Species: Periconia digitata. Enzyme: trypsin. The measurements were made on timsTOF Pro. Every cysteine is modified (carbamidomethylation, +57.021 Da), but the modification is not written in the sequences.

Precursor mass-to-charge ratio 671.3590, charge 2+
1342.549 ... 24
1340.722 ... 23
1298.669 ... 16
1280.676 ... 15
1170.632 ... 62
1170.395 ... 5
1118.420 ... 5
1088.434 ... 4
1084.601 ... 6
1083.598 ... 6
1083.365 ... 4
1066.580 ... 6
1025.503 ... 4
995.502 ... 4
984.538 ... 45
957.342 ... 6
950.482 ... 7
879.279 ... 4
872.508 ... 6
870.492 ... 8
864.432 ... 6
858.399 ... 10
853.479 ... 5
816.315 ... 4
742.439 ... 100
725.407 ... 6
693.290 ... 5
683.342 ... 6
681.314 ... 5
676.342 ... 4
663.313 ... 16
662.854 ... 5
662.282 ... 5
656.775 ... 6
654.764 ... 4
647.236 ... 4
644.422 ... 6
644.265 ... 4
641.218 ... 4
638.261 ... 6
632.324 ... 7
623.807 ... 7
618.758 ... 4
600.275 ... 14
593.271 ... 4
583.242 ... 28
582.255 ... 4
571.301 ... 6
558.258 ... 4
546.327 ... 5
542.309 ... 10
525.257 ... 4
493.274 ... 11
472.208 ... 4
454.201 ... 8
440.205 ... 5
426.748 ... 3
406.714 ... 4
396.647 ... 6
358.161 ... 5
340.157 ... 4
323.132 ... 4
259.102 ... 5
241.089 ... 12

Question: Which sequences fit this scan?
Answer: [+43.0058]-QSVNQPVQTGLK (very likely, 85%)

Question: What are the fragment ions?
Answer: 241.089 -> b2-H2O; 259.102 -> b2; 340.157 -> b3-H2O; 426.748 -> y8-H2O(2+); 454.201 -> b4-H2O; 472.208 -> b4; 542.309 -> y10(2+); 546.327 -> y5; 582.255 -> b5-H2O; 583.242 -> b5-NH3; 600.275 -> b5; 662.854 -> precursor-NH3(2+); 725.407 -> y7-NH3; 742.439 -> y7; 853.479 -> y8-NH3; 870.492 -> y8; 984.538 -> y9; 1025.503 -> b9; 1066.580 -> y10-NH3; 1083.598 -> y10; 1084.601 -> y10 M+1; 1170.632 -> y11

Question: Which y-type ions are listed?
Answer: y5, y7, y8, y9, y10 and y11.

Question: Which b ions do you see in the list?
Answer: b2, b4, b5 and b9.

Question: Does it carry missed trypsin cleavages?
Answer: There are none.

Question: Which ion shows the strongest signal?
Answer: The signal at m/z 742.439 corresponds to y7, namely the last 7 residues (PVQTGLK), charge 1+.